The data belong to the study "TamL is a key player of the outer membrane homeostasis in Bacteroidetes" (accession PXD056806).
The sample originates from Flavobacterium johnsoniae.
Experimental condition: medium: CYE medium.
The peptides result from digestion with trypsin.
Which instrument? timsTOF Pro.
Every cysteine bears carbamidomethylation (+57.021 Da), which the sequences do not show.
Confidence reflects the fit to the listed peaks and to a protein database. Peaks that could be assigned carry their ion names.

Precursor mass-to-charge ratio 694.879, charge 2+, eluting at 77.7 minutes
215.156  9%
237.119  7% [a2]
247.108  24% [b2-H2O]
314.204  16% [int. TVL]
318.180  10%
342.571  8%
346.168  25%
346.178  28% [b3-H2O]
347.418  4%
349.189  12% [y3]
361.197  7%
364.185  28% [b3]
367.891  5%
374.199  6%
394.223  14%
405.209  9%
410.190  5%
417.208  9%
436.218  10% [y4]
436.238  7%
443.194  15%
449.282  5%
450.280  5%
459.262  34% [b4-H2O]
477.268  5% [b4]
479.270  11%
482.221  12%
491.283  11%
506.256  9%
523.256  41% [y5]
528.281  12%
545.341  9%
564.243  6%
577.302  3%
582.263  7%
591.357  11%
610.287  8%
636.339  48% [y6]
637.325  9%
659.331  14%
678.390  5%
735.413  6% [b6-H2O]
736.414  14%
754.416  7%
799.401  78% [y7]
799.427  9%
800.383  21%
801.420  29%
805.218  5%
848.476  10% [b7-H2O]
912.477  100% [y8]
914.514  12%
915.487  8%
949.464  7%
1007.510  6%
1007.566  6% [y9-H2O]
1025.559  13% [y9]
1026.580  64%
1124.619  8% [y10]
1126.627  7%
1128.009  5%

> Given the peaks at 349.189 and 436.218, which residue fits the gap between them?
The spacing of 87.029 matches serine (S), whose residue mass is 87.032.

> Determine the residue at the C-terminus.
Lysine, symbol K.

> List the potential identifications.
YTVLLYLSSMAK - 0.99

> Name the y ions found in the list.
y3, y4, y5, y6, y7, y8, y9 and y10.

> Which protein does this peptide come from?
Peptidase M61 (BKM63_12700, A0A1J7CIJ7), residues 265 to 276; number of other genes with the same peptide: 1.

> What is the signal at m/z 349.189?
At m/z 349.189 the ion is y3, which denotes the last 3 residues (MAK), charge 1+.

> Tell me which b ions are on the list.
b3 and b4.